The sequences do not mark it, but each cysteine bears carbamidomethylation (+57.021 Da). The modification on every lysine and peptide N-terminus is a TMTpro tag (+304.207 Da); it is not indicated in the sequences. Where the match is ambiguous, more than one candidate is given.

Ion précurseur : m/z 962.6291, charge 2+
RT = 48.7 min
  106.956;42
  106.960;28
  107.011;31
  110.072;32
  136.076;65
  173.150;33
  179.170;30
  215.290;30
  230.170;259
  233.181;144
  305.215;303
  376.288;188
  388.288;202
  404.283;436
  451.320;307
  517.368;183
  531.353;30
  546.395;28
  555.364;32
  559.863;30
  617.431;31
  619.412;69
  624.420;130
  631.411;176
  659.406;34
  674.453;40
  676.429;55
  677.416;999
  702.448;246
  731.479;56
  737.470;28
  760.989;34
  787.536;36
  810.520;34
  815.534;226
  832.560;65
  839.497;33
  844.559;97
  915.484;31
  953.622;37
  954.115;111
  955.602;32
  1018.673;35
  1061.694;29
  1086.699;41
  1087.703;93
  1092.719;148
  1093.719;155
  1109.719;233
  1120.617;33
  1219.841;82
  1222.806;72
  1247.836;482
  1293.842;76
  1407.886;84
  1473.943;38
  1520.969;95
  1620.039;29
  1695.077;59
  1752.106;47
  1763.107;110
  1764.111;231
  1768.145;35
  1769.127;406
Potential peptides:
1) VLNALKPEK [0.99]
Mods: only the fixed ones
Formula: C70[13C]21H157N15[15N]6O22
Monoisotopic mass: 1923.2339 Da
Share of listed intensity explained: 63%
Backbone bonds with an ion: 7 of 8
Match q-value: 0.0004
Observed mass: 1923.244 Da
Peak annotations: y3+ = 677.416, b6+ = 1247.836, b1+ = 404.283, y1+ = 451.320, intact tag = 305.215, b4+ = 702.448, y4+ = 1109.719, b5+ = 815.534, a1+ = 376.288, b2+ = 517.368, b3+ = 631.411, b6++ = 624.420, parent-NH3++ = 954.115, y8+ = 1520.969, y7+ = 1407.886, a6+ = 1219.841, y6+ = 1293.842, y5+ = 1222.806, internal NALK = 731.479, a4+ = 674.453, b8+ = 1473.943, parent-H2O++ = 953.622, a5+ = 787.536, y8++ = 760.989, y3-H2O+ = 659.406, y4++ = 555.364, internal ALK = 617.431, b8++ = 737.470, internal LK = 546.395

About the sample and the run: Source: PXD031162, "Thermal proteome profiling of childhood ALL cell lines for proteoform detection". This one is from Homo sapiens. The sample: material: cells; health: childhood B cell precursor acute lymphoblastic leukemia; extract: soluble protein after heat treatment; fraction: 55. Digestion of the proteins employed trypsin. Spectra from Q Exactive HF, fragmentation method HCD.